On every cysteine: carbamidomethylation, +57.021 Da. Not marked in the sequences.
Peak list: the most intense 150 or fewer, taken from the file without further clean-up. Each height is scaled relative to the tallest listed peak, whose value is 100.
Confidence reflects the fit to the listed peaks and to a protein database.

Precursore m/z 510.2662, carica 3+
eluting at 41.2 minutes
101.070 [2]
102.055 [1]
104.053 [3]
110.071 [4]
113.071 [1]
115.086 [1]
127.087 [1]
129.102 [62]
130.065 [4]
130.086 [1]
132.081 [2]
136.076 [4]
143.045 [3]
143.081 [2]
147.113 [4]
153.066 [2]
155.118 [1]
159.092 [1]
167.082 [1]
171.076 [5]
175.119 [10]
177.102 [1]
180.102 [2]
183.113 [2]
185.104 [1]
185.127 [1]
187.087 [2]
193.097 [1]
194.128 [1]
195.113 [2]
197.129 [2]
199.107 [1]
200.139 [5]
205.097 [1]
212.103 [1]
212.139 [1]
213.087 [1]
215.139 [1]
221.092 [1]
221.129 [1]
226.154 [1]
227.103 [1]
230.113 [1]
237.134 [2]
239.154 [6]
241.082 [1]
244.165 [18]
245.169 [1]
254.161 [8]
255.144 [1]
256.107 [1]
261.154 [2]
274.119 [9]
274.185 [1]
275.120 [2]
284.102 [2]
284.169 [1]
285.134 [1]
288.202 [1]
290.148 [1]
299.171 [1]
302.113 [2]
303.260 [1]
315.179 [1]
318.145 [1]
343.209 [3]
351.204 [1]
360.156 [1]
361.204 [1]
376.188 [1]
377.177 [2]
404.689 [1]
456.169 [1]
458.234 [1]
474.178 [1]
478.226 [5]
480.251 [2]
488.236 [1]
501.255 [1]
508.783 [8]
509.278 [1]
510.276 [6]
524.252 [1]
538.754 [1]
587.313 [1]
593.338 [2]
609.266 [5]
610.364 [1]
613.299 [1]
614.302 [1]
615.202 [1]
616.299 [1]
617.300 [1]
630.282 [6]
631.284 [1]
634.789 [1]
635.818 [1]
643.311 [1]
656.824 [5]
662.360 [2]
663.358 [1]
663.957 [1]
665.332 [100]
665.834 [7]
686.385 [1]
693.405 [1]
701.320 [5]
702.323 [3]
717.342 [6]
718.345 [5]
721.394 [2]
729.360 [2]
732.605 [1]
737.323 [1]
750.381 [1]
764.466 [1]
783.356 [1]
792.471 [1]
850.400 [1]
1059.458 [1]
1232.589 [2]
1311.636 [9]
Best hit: AKPRPELQMTSDR [99%]
Modifications: none | Molecular formula: C63H109N21O21S | Monoisotopic mass: 1527.7828 Da | Bonds covered: 9 of 12 | Protein's organism: Drosophila melanogaster | Precursor neutral mass: 1527.777 Da
Peak annotations: 665.332 = y11++ | 175.119 = y1+ | 1311.636 = y11-H2O+ | 254.161 = int(PR) | 665.834 = y11++ isotope | 609.266 = y5+ | 200.139 = b2+ | 478.226 = y4+ | 656.824 = y11-NH3++ | 104.053 = imm. M | 101.070 = imm. Q | 593.338 = int(PRPEL) | 183.113 = b2-NH3+ | 377.177 = y3+ | 721.394 = int(PRPELQ) | 662.360 = b6-NH3+ | 226.154 = int(KP) | 792.471 = b7+ | 102.055 = imm. E | 850.400 = y7+ | 737.323 = y6+ | 227.103 = int(PE) | 538.754 = y9++ | 663.358 = b6-NH3+ isotope | 290.148 = y2+ | 199.107 = int(PE-CO)

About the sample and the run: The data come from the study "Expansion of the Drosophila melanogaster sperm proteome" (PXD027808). The sample was prepared from Drosophila melanogaster. Conditions of this sample: strain: w1118; material: sperm from seminal vesicles; time: 7 days old; medium: cornmeal medium. Digestion: trypsin. Instrument = Q Exactive.